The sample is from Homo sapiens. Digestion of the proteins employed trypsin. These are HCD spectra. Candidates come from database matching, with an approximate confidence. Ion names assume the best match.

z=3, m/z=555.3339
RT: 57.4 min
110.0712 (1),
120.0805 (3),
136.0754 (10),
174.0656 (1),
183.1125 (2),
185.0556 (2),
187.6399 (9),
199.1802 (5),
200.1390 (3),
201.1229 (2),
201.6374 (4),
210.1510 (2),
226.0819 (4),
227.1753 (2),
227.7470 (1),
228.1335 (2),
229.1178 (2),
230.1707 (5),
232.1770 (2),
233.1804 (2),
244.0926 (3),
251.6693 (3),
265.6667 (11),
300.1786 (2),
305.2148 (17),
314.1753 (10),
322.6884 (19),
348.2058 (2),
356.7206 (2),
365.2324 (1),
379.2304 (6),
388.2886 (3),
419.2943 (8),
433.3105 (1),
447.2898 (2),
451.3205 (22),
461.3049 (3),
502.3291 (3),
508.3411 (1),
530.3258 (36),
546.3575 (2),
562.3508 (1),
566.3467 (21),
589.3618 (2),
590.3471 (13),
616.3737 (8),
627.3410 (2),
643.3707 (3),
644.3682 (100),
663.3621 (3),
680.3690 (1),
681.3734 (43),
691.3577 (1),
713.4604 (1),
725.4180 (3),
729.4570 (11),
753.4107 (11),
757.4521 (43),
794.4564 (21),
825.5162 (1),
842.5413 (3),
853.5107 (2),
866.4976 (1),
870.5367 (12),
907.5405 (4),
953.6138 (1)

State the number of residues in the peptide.
Number of residues: 9.

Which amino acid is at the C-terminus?
K = lysine.

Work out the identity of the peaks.
451.3205 [y1]; 566.3467 [y2]; 681.3734 [y3]; 794.4564 [y4]; 907.5405 [y5]; 530.3258 [b2]; 644.3682 [b3]; 757.4521 [b4]; 870.5367 [b5]; 433.3105 [y1-18]; 663.3621 [y3-18]; 627.3410 [b3-17]; 853.5107 [b5-17]; 502.3291 [a2]; 616.3737 [a3]; 729.4570 [a4]; 842.5413 [a5]; 199.1802 [LL-28 internal]; 200.1390 [NL-28 internal]; 201.1229 [ID-28 internal]; 227.1753 [LL internal]; 228.1335 [NL internal]; 229.1178 [ID internal]; 305.2148 [whole tag]

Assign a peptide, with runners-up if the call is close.
1) (tmtpro)-PQNLLIDDK(tmtpro) (99%)

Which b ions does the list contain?
b2, b3, b4 and b5.

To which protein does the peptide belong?
Cyclin-dependent kinase 1 (CDK1, P06493), residues 131 to 139.